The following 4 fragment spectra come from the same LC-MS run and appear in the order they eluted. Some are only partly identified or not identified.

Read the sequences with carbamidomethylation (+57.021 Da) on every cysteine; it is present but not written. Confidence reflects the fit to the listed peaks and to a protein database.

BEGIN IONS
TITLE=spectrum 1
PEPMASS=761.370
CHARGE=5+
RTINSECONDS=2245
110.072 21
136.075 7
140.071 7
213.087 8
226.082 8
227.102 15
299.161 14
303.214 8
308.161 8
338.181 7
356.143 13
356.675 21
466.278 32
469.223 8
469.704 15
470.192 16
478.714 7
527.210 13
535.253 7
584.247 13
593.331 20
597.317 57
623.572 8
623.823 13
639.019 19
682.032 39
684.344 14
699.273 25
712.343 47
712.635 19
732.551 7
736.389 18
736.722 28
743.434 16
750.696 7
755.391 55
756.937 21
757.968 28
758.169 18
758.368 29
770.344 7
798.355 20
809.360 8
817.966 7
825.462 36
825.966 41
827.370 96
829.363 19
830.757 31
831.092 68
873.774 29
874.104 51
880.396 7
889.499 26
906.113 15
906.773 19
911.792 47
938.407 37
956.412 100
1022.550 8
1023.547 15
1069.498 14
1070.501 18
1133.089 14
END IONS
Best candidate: AVRSSVWKRETIVHQHEYGPEEN(deam)LEDDMYRK, 60%; else AVRSSVWKRETIVHQHEYGPEENLEDDMYRK as its M+1 isotope, 20%; else AVRSSVWKRETIVHQ(deam)HEYGPEENLEDDMYRK, 15%
Peak labels (first sequence):
H immonium 110.072
Y immonium 136.075
int. PE 227.102
y4++ 299.161
y2 303.214
int. PEE 356.143
y5++ 356.675
y3 466.278
y7-H2O++ 469.704
y7-NH3++ 470.192
y7++ 478.714
y8++ 535.253
y9-NH3++ 584.247
b15+++ 593.331
y4 597.317
b16+++ 639.019
b17+++ 682.032
y5 712.343
b18+++ 736.389
b18+++ iso1 736.722
b19+++ 755.391
b13++ 756.937
precursor-NH3^5 757.968
precursor-NH3^5 iso1 758.169
precursor-NH3^5 iso2 758.368
y12++ 770.344
y6-H2O 809.360
b14++ 825.462
b14++ iso1 825.966
y6 827.370
b21+++ 830.757
b21+++ iso1 831.092
b22+++ 873.774
b22+++ iso1 874.104
b15++ 889.499
y7-H2O 938.407
y7 956.412
b17++ 1022.550
y8 1069.498
y8 iso1 1070.501

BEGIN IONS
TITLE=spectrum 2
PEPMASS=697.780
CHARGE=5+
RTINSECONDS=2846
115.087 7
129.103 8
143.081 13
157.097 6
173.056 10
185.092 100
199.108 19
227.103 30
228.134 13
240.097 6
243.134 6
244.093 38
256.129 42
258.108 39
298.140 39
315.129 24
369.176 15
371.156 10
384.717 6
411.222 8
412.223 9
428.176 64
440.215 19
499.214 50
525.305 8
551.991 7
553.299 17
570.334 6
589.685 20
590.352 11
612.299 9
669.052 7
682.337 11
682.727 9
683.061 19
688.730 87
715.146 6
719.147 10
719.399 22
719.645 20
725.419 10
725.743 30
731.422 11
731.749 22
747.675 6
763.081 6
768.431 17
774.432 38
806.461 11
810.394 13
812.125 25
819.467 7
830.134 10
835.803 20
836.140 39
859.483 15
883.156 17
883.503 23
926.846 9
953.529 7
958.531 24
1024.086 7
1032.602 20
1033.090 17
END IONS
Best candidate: (ac)-AAADGALPEAAALEQPAELPASVRASIERKRQR, 90%
Elemental formula: C148H250N48O49; Share of listed intensity explained: 71%; Bonds covered: 15 of 32
Peak labels:
int. AA-CO 115.087
int. AA 143.081
a2 157.097
int. DG 173.056
b2 185.092
int. PE-CO 199.108
int. PE 227.103
a3 228.134
int. EQ-H2O 240.097
int. LE 243.134
int. ADG 244.093
b3 256.129
int. EQ 258.108
int. PEA 298.140
int. AADG 315.129
int. PEAA 369.176
b4 371.156
int. ALPE 411.222
b5 428.176
int. PEAAA 440.215
b6 499.214
y14+++ 551.991
int. PEAAAL 553.299
y15+++ 589.685
b7 612.299
y18+++ 688.730
y19+++ 731.422
y20+++ 774.432
y21+++ 812.125
y22+++ 835.803
y22+++ iso1 836.140
y23+++ 859.483
y24+++ 883.156
y26+++ 958.531
y18-NH3++ 1024.086

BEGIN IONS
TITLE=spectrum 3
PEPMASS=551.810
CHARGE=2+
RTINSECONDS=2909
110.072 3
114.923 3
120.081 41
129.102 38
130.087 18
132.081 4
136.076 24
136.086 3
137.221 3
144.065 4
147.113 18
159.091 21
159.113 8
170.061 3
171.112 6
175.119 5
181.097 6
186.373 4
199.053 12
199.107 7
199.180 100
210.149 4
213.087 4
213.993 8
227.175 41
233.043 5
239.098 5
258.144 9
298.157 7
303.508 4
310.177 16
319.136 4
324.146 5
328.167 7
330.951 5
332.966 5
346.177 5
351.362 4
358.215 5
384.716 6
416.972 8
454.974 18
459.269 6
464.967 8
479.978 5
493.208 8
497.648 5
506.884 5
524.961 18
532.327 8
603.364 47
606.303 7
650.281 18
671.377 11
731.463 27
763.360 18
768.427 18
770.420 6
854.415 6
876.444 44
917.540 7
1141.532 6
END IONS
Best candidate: ILLLNEMEK, 70%
Peak labels:
y1-H2O 129.102
y1-NH3 130.087
y1 147.113
a2 199.180
b2 227.175
y2-H2O 258.144
y5 650.281
y6 763.360
y7 876.444

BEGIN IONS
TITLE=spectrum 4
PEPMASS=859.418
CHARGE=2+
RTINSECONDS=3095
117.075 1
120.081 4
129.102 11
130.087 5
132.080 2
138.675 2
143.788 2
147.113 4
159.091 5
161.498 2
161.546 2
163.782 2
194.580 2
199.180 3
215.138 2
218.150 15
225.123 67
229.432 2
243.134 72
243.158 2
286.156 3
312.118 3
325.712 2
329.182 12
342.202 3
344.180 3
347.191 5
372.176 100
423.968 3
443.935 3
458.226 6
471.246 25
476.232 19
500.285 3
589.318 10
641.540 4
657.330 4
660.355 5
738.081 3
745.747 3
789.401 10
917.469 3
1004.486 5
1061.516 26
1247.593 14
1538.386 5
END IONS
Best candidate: (ac)-SLEVWGSQEALEEAK, 99%
Elemental formula: C75H116N18O28; Share of listed intensity explained: 89%; Bonds covered: 13 of 14
Peak labels:
y1-H2O 129.102
y1-NH3 130.087
y1 147.113
W immonium 159.091
a2 215.138
y2 218.150
b2-H2O 225.123
b2 243.134
int. VW 286.156
y3-H2O 329.182
int. LEV 342.202
a3 344.180
y3 347.191
b3 372.176
y4-H2O 458.226
b4 471.246
y4 476.232
y5 589.318
b5 657.330
y6 660.355
y7 789.401
y8 917.469
y9 1004.486
y10 1061.516
y11 1247.593

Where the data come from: The biological material was derived from Homo sapiens. Cleavage enzyme: trypsin. Precursors were fragmented using HCD.